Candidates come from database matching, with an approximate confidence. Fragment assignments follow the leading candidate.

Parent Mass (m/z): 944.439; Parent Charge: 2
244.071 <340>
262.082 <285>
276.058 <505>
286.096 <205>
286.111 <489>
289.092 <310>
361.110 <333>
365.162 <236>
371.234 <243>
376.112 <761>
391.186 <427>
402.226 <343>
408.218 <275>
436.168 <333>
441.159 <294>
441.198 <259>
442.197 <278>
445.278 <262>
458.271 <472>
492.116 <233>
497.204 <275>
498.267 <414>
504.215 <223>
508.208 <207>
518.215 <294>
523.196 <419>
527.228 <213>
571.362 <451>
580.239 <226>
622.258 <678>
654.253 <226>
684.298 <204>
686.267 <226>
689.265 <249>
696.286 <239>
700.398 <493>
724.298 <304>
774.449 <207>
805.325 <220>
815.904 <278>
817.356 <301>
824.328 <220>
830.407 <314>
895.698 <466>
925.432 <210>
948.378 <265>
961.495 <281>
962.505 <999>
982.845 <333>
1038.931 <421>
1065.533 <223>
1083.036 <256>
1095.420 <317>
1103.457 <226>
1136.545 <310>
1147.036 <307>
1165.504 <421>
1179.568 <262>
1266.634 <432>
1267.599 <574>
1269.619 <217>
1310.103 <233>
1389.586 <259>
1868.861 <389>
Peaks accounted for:
371.234  y3
458.271  y4
523.196  b4
571.362  y5
622.258  b5
700.398  y6
805.325  b7-H2O
1065.533  y9
1179.568  y10
1266.634  y11
Sequence: SC(cam)QFVSNFMSELSPVR (very high)
Mods: carbamidomethylation on C2 | Molecular formula: C81H126N22O26S2 | Calculated mass: 1886.8655 Da | Share of listed intensity explained: 18% | Bonds covered: 8 of 15 | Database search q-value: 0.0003 | Protein: Mini-chromosome maintenance complex-binding protein (Mcmbp, Q8R3C0) | Neutral mass: 1886.863 Da | Residues the ladder does not order: S1-F4, F8-S10, P14-R16

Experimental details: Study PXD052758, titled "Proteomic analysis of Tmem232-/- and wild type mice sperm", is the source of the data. Species sampled: Mus musculus. Recorded for this sample: material: sperm from caudal epididymis; time: 8 weeks old; multiplexed genotypes: Tmem232 knockout and wild type. Cleaved with trypsin. Instrument of acquisition: timsTOF Pro. Peaks come from MaxQuant's processed lists, in which most multiply charged fragments are given as 1+.